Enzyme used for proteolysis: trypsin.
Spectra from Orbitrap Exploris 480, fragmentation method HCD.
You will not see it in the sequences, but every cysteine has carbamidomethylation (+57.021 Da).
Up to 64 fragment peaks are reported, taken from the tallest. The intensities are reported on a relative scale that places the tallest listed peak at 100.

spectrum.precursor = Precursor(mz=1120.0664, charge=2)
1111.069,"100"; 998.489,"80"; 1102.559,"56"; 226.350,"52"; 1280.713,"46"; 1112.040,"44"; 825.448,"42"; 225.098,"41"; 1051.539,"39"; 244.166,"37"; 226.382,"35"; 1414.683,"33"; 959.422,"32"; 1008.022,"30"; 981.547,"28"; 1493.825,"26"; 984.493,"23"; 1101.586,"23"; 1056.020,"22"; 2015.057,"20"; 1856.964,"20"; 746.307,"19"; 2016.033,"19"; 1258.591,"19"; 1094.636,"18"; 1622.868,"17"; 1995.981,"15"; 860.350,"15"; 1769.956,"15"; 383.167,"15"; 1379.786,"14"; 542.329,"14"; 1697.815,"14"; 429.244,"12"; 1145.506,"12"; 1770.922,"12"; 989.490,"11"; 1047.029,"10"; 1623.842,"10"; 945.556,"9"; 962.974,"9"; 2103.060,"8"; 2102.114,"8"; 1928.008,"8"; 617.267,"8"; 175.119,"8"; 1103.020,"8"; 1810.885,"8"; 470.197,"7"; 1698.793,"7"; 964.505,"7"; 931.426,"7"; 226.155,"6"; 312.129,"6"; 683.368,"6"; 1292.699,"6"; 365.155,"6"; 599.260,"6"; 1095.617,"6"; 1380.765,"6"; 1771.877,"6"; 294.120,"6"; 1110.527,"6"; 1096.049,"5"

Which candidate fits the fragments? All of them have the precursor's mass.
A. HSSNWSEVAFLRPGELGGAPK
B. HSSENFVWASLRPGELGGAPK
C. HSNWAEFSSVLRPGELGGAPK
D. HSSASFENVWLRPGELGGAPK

Best fit: D
The b and y ions that match come to 22 for A, 22 for B, 20 for C and 34 for D.

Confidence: very strong, 99%
Labelled peaks: 225.098: b2, 226.155: y2-H2O, 244.166: y2, 294.120: b3-H2O, 312.129: b3, 365.155: b4-H2O, 383.167: b4, 429.244: y5, 470.197: b5, 542.329: y6, 599.260: b6-H2O, 617.267: b6, 746.307: b7, 825.448: y9, 860.350: b8, 931.426: a9, 959.422: b9, 962.974: b18(2+), 964.505: y18(2+), 981.547: y10, 989.490: b19-H2O(2+), 998.489: b19(2+), 1008.022: y19(2+), 1047.029: b20(2+), 1051.539: y20(2+), 1094.636: y11, 1111.069: p-H2O(2+), 1145.506: b10, 1258.591: b11, 1280.713: y12, 1379.786: y13, 1414.683: b12, 1493.825: y14, 1622.868: y15, 1697.815: b15, 1769.956: y16, 1810.885: b16, 1856.964: y17, 1928.008: y18, 1995.981: b19, 2015.057: y19